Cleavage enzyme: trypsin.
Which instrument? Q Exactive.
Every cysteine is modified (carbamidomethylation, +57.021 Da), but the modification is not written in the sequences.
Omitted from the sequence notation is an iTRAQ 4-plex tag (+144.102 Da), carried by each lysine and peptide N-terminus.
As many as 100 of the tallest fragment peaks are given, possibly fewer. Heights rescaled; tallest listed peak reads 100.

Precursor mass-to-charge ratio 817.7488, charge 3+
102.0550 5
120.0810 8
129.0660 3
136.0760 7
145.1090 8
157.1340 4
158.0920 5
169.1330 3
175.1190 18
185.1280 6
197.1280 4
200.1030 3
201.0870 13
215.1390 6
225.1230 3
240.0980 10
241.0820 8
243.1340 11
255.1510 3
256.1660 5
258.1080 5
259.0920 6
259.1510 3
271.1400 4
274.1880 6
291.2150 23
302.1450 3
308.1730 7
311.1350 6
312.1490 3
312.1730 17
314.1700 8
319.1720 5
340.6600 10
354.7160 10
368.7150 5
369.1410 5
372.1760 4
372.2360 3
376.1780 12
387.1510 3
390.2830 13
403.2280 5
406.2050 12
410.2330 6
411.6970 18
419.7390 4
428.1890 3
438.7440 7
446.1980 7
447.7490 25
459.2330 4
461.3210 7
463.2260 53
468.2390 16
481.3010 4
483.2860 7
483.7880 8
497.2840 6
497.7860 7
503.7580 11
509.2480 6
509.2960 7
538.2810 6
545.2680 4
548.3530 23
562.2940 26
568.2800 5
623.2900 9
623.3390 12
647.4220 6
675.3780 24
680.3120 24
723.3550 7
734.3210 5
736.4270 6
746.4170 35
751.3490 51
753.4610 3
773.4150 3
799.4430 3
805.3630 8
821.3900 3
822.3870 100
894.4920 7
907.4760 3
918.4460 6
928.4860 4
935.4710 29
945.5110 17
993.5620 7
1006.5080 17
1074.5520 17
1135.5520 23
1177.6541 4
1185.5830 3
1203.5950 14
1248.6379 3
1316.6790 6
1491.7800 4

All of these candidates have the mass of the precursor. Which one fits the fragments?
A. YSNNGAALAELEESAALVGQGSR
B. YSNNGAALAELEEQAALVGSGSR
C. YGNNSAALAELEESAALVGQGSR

Option B.

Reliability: 99%
Matched peaks:
  102.0550 imm E
  129.0660 internal GA
  136.0760 imm Y
  145.1090 tag ion
  157.1340 internal AL-28
  158.0920 y1-17
  175.1190 y1
  185.1280 internal AL
  200.1030 internal QA
  201.0870 internal AE
  215.1390 internal EL-28
  225.1230 internal EL-18
  240.0980 internal EQ-18
  241.0820 internal EE-18
  243.1340 internal EL
  256.1660 internal AAL
  258.1080 internal EQ
  259.0920 internal EE
  271.1400 internal QAA
  302.1450 y3-17
  308.1730 b1
  314.1700 internal LAE
  319.1720 y3
  369.1410 internal EEQ-18
  372.1760 internal ELE
  387.1510 internal EEQ
  406.2050 y4
  446.1980 y5-17
  463.2260 y5
  509.2480 b3
  545.2680 y6-17
  562.2940 y6
  623.2900 b4
  675.3780 y7
  680.3120 b5
  723.3550 a6
  734.3210 b6-17
  746.4170 y8
  751.3490 b6
  799.4430 y9-18
  805.3630 b7-17
  822.3870 b7
  907.4760 a8
  918.4460 b8-17
  928.4860 y10-17
  935.4710 b8
  945.5110 y10
  1006.5080 b9
  1074.5520 y11
  1135.5520 b10
  1185.5830 y12-18
  1203.5950 y12
  1248.6379 b11
  1316.6790 y13